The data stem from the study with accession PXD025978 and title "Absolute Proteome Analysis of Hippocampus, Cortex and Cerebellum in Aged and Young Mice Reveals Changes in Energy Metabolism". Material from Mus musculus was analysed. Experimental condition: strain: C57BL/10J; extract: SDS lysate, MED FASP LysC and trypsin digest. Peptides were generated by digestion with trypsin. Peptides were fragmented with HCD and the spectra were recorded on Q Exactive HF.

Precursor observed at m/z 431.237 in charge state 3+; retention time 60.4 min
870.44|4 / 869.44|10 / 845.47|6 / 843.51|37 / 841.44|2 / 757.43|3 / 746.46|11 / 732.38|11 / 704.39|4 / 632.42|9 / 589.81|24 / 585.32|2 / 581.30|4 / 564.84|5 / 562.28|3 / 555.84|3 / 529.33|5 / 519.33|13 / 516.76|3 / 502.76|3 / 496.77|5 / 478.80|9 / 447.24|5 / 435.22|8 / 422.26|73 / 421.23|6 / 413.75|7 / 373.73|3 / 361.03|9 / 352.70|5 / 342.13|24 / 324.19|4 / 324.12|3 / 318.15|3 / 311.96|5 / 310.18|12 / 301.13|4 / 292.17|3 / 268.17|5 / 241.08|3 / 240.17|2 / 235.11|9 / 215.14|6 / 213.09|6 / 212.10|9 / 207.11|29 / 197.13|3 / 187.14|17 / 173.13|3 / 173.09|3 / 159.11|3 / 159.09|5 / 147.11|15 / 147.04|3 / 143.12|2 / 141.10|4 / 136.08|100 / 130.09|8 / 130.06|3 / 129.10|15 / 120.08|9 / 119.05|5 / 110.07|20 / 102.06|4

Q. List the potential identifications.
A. LWREFLHYK (high, 99%)

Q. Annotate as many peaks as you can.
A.
- 102.06: imm E
- 110.07: imm H
- 120.08: imm F
- 129.10: y1-H2O
- 130.09: y1-NH3
- 136.08: imm Y
- 147.11: y1
- 159.09: imm W
- 292.17: y2-H2O
- 310.18: y2
- 447.24: y3
- 496.77: y7 2+
- 581.30: y8-NH3 2+
- 585.32: b4
- 589.81: y8 2+
- 704.39: a5
- 732.38: b5
- 845.47: b6

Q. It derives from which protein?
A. Alpha-2-macroglobulin receptor-associated protein (Lrpap1, P55302), residues 175 to 183.

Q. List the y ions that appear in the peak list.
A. y1, y2, y3, y7 and y8.

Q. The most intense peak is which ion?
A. m/z: 136.08 | Ion: imm Y | Description: the immonium ion of tyrosine